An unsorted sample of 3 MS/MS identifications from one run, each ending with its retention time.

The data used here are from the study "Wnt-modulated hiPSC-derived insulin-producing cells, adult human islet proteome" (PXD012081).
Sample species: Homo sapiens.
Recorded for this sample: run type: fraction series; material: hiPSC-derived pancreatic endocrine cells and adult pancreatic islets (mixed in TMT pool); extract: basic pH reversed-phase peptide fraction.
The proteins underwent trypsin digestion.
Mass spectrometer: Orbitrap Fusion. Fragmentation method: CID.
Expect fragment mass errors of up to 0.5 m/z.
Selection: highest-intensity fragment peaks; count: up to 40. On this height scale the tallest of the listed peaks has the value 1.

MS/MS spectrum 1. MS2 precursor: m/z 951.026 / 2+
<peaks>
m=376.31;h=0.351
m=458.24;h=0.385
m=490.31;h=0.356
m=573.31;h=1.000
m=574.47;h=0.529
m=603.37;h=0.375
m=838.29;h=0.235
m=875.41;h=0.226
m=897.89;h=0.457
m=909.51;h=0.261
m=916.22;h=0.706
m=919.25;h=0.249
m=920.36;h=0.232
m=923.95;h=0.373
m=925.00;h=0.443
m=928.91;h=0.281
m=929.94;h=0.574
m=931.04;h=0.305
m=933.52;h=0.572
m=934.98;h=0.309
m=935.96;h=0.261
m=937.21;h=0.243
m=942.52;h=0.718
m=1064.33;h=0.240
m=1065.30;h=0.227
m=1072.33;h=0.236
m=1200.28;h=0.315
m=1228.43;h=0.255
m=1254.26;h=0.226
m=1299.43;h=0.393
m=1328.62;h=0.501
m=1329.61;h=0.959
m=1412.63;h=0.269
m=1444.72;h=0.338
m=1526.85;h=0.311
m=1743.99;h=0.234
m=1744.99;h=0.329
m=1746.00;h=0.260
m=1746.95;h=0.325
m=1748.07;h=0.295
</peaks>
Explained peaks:
376.31 y1
458.24 b2
490.31 y2
573.31 b3
603.37 y3
1328.62 y9
Peptide candidates:
1. [TMT6plex]-LDDTYSFQVINK[TMT6plex] - near certain
Recorded at 122.1 min

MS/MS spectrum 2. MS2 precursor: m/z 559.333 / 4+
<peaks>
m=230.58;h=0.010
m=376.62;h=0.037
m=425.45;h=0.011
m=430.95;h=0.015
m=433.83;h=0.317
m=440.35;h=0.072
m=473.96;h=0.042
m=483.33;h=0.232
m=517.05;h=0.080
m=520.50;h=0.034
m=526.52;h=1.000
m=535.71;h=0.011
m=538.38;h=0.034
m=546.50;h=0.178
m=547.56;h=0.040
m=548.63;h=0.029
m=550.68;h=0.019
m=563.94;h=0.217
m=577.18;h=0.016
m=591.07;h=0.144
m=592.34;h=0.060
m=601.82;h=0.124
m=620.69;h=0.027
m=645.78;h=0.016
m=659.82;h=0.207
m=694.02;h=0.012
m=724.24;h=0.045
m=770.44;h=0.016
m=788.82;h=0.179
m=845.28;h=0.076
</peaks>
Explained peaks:
376.62 y1
440.35 b9 3+
483.33 b10 3+
546.50 y3
547.56 y3 13C
563.94 b12 3+
591.07 b8 2+
601.82 b13 3+
620.69 b14 3+
659.82 y4 or b9 2+
724.24 b10 2+
788.82 y5 or b11 2+
845.28 b12 2+
Peptide candidates:
1. [TMT6plex]-LRPVPPYQHEEIIGK[TMT6plex] - near certain
Recorded at 63.6 min

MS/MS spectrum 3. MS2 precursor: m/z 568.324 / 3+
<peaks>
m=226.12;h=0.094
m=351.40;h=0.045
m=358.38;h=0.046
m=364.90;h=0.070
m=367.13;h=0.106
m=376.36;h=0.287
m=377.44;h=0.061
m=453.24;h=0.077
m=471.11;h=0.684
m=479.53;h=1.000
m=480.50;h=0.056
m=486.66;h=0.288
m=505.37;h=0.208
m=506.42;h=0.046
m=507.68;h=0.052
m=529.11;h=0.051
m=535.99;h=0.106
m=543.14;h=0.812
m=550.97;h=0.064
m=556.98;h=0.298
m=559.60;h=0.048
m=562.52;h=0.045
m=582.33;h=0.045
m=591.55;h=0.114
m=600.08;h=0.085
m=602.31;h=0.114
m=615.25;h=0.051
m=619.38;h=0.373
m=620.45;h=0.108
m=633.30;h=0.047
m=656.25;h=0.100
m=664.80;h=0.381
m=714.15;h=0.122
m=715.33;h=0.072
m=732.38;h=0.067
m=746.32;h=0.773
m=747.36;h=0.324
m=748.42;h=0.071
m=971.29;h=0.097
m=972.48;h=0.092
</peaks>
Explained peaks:
358.38 y1-H2O
364.90 b5-H2O 2+
367.13 y4 2+
376.36 y1
377.44 y1 13C
479.53 y6 2+
486.66 b7 2+
505.37 y2
506.42 y2 13C
535.99 y7 2+
543.14 b8 2+
562.52 prec-H2O 3+
600.08 b9 2+
602.31 y3-NH3
615.25 b4-H2O
619.38 y3
620.45 y3 13C
633.30 b4
664.80 b10 2+
732.38 y4
746.32 b5
747.36 b5 13C
971.29 b7
Peptide candidates:
1. [TMT6plex]-NAMSLPQLNEK[TMT6plex] - near certain
Recorded at 83.6 min